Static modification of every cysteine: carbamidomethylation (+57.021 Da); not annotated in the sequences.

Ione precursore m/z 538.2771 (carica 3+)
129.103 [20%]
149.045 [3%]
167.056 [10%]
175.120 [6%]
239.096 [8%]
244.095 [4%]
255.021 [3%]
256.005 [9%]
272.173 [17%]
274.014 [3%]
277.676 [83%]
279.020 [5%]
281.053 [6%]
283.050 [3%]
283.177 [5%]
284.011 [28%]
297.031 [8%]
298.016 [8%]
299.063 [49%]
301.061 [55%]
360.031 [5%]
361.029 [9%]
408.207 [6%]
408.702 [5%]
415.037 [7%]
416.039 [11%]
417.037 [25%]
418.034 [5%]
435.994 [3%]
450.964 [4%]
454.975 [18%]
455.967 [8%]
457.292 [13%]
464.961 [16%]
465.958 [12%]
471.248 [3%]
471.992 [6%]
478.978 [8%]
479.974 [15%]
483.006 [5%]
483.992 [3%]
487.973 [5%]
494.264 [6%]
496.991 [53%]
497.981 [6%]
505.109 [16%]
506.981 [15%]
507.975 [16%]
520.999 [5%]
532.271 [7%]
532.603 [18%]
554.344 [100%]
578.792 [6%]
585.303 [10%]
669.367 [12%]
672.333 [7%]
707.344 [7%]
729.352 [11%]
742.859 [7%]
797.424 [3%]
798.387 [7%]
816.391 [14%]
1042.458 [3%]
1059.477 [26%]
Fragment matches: y1 at 175.12, y2 at 272.17, y4 at 457.29, y5 at 554.34, y5++ at 277.68, y6 at 669.37, y7 at 797.42, y9++ at 471.25, y12++ at 578.79, y14++ at 707.34, y15++ at 742.86, b6 at 585.30, b7 at 672.33, b8 at 729.35, b9 at 816.39, b9++ at 408.70, b11 at 1059.48, b9-H2O at 798.39, b11-NH3 at 1042.46, precursor-H2O+++ at 532.27, precursor-NH3+++ at 532.60, internal QD at 244.10, internal PGK at 283.18
Proposed peptide: KAEQGASGSQDPGKPR
Assignment confidence: firm
Calculated monoisotopic mass: 1611.7965 Da; Mass error: +8.0 ppm; Intensity explained: 43%; Bond coverage: 12 of 15; Taxon: Homo sapiens; Precursor neutral mass: 1611.809 Da

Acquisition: The material is from Homo sapiens. Peptides were fragmented with HCD.